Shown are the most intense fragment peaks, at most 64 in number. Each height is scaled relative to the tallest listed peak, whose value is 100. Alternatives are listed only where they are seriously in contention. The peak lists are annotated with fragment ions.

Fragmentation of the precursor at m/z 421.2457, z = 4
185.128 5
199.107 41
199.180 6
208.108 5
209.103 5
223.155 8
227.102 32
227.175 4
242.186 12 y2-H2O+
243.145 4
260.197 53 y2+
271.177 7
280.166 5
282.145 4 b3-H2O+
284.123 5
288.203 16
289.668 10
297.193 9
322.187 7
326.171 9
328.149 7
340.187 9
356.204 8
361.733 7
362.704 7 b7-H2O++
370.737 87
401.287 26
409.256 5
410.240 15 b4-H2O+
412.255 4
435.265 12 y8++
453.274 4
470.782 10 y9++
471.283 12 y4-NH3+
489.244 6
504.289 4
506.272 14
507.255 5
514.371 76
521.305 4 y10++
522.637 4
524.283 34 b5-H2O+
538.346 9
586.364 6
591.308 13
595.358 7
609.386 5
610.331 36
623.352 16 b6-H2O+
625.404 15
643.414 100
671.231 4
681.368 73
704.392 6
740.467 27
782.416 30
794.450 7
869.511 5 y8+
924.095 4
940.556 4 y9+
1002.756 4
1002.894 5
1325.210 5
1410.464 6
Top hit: EGLKNVTAGARPIDLK
Posterior probability: 90%
Alternatives: -
Molecular formula: C73H128N22O23 | Explained intensity: 19% | Cleavages seen: 4 of 15 | Protein: Chaperonin GroEL (groEL, Q8KF02) | Location: 102-117 | Species: Chlorobaculum tepidum | Observed mass: 1680.954 Da

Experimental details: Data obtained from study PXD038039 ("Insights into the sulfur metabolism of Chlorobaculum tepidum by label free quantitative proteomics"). The biological source of the sample is Chlorobaculum tepidum TLS. Recorded for this sample: material: whole cell lysate; time: 40 hours post incubation. The enzyme used for digestion was trypsin. Peptide fragmentation: HCD.